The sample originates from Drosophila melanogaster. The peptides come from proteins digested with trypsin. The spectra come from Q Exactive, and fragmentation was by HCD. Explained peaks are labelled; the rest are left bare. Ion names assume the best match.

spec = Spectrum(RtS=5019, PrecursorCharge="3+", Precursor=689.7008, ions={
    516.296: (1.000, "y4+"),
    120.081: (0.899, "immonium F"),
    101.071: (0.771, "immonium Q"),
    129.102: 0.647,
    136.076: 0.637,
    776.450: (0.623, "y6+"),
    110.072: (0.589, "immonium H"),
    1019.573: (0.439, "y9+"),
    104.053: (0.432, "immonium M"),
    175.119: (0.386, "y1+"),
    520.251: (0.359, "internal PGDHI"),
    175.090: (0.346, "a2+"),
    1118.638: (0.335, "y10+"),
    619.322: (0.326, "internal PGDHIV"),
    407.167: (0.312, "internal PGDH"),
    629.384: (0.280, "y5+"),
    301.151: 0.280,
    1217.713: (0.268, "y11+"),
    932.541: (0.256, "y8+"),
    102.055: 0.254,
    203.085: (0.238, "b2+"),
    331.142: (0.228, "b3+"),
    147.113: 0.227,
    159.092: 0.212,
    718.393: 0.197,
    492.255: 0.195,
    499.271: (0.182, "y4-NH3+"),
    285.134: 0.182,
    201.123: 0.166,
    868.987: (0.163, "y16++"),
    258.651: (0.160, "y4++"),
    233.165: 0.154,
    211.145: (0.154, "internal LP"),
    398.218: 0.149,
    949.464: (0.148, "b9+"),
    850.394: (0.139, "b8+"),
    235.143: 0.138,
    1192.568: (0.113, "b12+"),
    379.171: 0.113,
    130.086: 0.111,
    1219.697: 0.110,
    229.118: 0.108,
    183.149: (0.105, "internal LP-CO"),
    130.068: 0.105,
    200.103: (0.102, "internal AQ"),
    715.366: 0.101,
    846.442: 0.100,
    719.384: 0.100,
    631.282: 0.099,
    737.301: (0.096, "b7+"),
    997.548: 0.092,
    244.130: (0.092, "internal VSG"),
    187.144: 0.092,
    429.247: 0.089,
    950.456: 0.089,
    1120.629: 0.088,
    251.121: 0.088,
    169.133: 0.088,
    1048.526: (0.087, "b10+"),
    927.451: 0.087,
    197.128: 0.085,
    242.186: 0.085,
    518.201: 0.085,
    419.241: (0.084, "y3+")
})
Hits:
* MAQPGDHIVVSGVFLPLMR [0.99]
Molecular formula: C93H151N25O24S2
Calculated mass: 2066.0805 Da
Bond coverage: 13 of 18
Protein match: DNA replication licensing factor Mcm7 (Mcm7, Q9XYU0)
Location: 264-282
Species: Drosophila melanogaster
Observed mass: 2066.081 Da
Residues whose order the peaks leave open: M1-A2, P4-H7, L17-M18